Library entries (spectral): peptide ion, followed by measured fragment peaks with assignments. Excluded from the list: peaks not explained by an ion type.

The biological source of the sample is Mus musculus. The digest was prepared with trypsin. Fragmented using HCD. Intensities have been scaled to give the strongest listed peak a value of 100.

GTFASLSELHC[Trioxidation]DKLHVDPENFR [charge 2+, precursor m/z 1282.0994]
120.081 3 imm F
175.119 10 y1
288.135 3 b3-H2O
322.187 4 y2
436.230 8 y3
559.288 2 b6-H2O
645.299 3 y5-NH3
662.325 100 y5
775.362 2 b8-H2O
777.352 18 y6
876.421 9 y7
888.444 2 b9-H2O
993.952 5 y16 2+
1013.480 23 y8
1015.524 3 a10
1025.499 2 b10-H2O
1043.514 11 b10
1126.564 13 y9
1194.510 2 b11
1195.508 2 b11 isotope
1254.659 9 y10
1273.093 5 precursor-H2O 2+
1273.594 10 precursor-NH3 2+
1309.538 3 b12
1369.686 6 y11
1437.623 3 b13
1520.679 9 y12
1532.705 2 b14-H2O
1550.719 3 b14
1657.740 4 y13
1687.762 2 b15
1786.837 3 b16
1883.850 2 b17-H2O
1901.867 7 b17
Est. probability: 0.90